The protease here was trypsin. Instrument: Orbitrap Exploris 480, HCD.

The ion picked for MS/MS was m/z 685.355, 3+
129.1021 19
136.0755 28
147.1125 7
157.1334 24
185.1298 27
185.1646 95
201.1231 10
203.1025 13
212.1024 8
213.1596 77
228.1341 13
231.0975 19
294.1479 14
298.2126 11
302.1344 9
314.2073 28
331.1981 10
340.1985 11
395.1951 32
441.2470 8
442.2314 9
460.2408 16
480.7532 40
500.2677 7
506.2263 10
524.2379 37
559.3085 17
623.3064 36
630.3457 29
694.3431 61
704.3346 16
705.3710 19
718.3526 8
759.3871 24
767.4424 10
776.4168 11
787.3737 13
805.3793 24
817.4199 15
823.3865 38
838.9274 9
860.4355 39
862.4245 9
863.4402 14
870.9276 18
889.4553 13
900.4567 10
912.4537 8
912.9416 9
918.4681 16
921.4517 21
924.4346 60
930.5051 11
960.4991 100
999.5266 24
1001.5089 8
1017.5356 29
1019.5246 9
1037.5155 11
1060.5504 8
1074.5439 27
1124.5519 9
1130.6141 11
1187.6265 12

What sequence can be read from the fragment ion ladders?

Given a precursor m/z of 685.355 and a charge of 3+, the neutral mass equals 2053.043 Da.

Starting from water plus a proton (19.018), the y series reads from the C-terminus:
y1 147.1125: +128.0947 = K
y2 294.1479: +147.0354 = M(+15.99)
y3 395.1951: +101.0472 = T
y4 524.2379: +129.0428 = E
y5 623.3064: +99.0685 = V
y6 694.3431: +71.0367 = A
y7 823.3865: +129.0434 = E
y8 924.4346: +101.0481 = T
y9 1037.5155: +113.0809 = L/I
y10 1124.5519: +87.0364 = S
From the last y ion to the whole peptide (MH+): 929.50 = a gap, not read here

b ions: N-terminus first, starting mass one proton (1.007):
b2 213.1596: +212.1523 = maybe L/I + V; order not shown
b3 314.2073: +101.0477 = T
b? 767.4424: +453.2351 = a gap, not read here
b? 930.5051: +163.0627 = Y
b? 1017.5356: +87.0305 = S
b? 1130.6141: +113.0785 = L/I

So far the sequence reads {212.1523}T{453.2351}YSLTEAVETM[+15.9949]K, with masses in place of the unread parts. L is written for L/I.

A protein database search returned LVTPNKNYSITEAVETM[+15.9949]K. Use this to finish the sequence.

Gap 212.1523 -> LV (212.152)
Gap 453.2351 -> PNKN (453.234)
Calculated mass 2053.040 Da; observed 2053.043 Da.

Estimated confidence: confident, 99%
Peak assignments:
ion	m/z
a2	185.1646
b2	213.1596
y6	694.3431
y8	924.4346
y8-CH4SO	860.4355
y7	823.3865
y4	524.2379
y5	623.3064
y3	395.1951
b9	1017.5356
y6-CH4SO	630.3457
b3	314.2073
imm(Y)	136.0755
y7-H2O	805.3793
y7-CH4SO	759.3871
b9-H2O	999.5266
y16++	921.4517
internal-TE	231.0975
y1-H2O	129.1021
y15++	870.9276
y5-CH4SO	559.3085
y4-CH4SO	460.2408
internal-PNKNYS	704.3346
y2	294.1479
y16-CH4SO++	889.4553
internal-TE-CO	203.1025
y9	1037.5155
b8	930.5051
internal-PNK	340.1985
b10	1130.6141
internal-VT	201.1231
y4-H2O	506.2263
b7	767.4424
y3-CH4SO	331.1981
internal-TEA	302.1344
y15-CH4SO++	838.9274
y10	1124.5519
y16-NH3++	912.9416
internal-PN	212.1024
internal-TPNK	441.2470
y10-CH4SO	1060.5504
y16-H2O++	912.4537
y1	147.1125
b9-H2O++	500.2677